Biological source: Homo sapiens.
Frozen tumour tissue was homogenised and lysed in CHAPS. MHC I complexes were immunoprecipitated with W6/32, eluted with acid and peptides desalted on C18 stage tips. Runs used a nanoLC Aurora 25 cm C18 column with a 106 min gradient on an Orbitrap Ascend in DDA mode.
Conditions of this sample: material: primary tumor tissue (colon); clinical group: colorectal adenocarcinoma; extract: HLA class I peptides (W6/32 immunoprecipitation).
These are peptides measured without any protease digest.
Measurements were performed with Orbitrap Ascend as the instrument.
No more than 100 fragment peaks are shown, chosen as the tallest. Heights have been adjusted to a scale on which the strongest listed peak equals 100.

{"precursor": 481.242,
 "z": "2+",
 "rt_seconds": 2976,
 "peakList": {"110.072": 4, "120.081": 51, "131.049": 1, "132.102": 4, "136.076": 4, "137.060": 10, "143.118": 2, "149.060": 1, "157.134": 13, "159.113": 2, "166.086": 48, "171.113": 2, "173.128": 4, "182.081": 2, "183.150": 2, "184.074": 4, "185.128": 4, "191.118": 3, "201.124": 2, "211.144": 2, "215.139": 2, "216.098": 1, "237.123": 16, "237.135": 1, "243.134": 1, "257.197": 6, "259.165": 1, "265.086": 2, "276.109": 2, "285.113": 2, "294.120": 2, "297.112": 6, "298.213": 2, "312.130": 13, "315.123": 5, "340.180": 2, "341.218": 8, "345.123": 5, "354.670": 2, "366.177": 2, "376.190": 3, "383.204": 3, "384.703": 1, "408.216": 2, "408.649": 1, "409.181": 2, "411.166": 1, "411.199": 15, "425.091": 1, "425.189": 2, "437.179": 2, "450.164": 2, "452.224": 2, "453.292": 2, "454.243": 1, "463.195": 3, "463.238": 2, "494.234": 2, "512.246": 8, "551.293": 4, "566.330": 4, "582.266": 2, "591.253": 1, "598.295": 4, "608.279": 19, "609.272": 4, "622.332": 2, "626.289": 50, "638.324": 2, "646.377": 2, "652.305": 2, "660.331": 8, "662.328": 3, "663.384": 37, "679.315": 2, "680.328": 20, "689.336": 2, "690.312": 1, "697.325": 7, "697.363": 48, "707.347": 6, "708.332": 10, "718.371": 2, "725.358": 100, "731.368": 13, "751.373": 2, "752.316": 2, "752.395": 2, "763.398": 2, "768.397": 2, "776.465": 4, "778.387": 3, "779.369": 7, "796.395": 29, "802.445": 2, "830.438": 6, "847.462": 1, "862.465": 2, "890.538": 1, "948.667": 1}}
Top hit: SSHVTNVAF (prob. 0.99)
Calculated monoisotopic mass: 960.4665 Da | From protein: Echinoderm microtubule-associated protein-like 2 (EML2, O95834) | Protein positions: 618-626 | Order not shown by the fragments: S1-H3
Peaks accounted for: [(110.072, "imm H"), (120.081, "imm F"), (143.118, "int. VA-CO"), (166.086, "y1"), (171.113, "int. VA"), (173.128, "int. VT-CO"), (201.124, "int. VT"), (216.098, "int. TN"), (237.123, "y2"), (237.135, "int. HV"), (294.120, "b3-H2O"), (312.130, "b3"), (354.670, "b7-NH3 2+"), (383.204, "a4"), (411.199, "b4"), (452.224, "int. HVTN"), (494.234, "b5-H2O"), (512.246, "b5"), (598.295, "a6"), (608.279, "b6-H2O"), (626.289, "b6"), (697.363, "a7"), (707.347, "b7-H2O"), (708.332, "b7-NH3"), (725.358, "b7"), (768.397, "a8"), (778.387, "b8-H2O"), (779.369, "b8-NH3"), (796.395, "b8")]